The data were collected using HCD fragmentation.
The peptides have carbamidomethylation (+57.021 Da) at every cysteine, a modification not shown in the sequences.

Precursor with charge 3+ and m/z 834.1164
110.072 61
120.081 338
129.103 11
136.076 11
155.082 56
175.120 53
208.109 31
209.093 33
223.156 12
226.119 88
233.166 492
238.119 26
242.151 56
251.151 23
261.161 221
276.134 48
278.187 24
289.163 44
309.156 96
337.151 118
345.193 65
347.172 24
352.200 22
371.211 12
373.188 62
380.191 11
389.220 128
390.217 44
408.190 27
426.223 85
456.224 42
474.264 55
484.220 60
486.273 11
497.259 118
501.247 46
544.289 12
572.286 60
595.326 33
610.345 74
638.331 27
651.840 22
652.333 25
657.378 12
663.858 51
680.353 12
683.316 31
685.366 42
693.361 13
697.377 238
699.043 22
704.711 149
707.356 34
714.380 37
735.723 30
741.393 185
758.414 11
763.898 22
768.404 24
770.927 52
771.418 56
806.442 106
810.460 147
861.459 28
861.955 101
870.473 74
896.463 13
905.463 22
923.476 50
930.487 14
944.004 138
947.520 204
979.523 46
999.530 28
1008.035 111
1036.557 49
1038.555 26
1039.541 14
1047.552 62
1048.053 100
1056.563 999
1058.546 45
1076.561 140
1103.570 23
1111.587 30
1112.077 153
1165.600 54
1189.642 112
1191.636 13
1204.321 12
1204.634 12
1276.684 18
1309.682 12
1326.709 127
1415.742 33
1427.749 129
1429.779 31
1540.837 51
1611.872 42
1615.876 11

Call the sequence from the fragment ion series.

The precursor has m/z 834.1164 and charge 3+, which gives a neutral mass of 2499.327 Da.

Take water plus a proton (19.018) as the start and read the y series from the C-terminus:
y1 175.120: +156.102 = R
y2 289.163: +114.043 = N
y3 426.223: +137.060 = H
y4 497.259: +71.036 = A
y5 610.345: +113.086 = L/I
y6 697.377: +87.032 = S
y7 810.460: +113.083 = L/I
y8 947.520: +137.060 = H
y9 1076.561: +129.041 = E
y10 1189.642: +113.081 = L/I
y11 1326.709: +137.067 = H
y12 1427.749: +101.040 = T
y13 1540.837: +113.088 = L/I
y14 1611.872: +71.035 = A
End of the y ladder to MH+: 888.46 = an unresolved gap

For the b series, read from the N-terminus and start from a proton (1.007):
b2 261.161: +260.154 = maybe F + L/I; order not shown
b3 389.220: +128.059 = Q
b4 486.273: +97.053 = P

Joining the ladders at b 486.273 and y 1611.872: 403.20 = an unresolved gap

From these steps alone: <260.154>QP<403.20>ALTHLEHLSLAHNR. L is written for L/I.

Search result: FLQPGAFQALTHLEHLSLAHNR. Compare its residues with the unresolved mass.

260.154 = FL (calculated 260.152)
403.20 = GAFQ (calculated 403.186)
The whole peptide comes to 2499.314 Da, against 2499.327 measured.

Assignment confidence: confident, 99%
What each peak is: immonium H = 110.072 | immonium F = 120.081 | int(PG) = 155.082 | y1+ = 175.120 | int(HL-CO) = 223.156 | int(QP) = 226.119 | a2+ = 233.166 | int(LQ) = 242.151 | int(HL) = 251.151 | b2+ = 261.161 | int(FQ) = 276.134 | y2+ = 289.163 | int(AFQ) = 347.172 | int(LTH) = 352.200 | b3-H2O+ = 371.211 | int(PGAF) = 373.188 | int(HLE) = 380.191 | b3+ = 389.220 | y3+ = 426.223 | y8++ = 474.264 | b4+ = 486.273 | y4+ = 497.259 | int(PGAFQ) = 501.247 | int(PGAFQA) = 572.286 | y10++ = 595.326 | y5+ = 610.345 | y11++ = 663.858 | y6-NH3+ = 680.353 | y6+ = 697.377 | y19+++ = 704.711 | y12++ = 714.380 | b14-H2O++ = 768.404 | y13++ = 770.927 | y14++ = 806.442 | y7+ = 810.460 | y15-H2O++ = 861.459 | y15-NH3++ = 861.955 | y15++ = 870.473 | y8-NH3+ = 930.487 | y16++ = 944.004 | y8+ = 947.520 | y17++ = 979.523 | y18-NH3++ = 999.530 | y18++ = 1008.035 | y19-H2O++ = 1047.552 | y19-NH3++ = 1048.053 | y19++ = 1056.563 | y9-H2O+ = 1058.546 | y9+ = 1076.561 | y20-H2O++ = 1111.587 | y20-NH3++ = 1112.077 | y10+ = 1189.642 | y11-NH3+ = 1309.682 | y11+ = 1326.709 | y12+ = 1427.749 | y13+ = 1540.837 | y14+ = 1611.872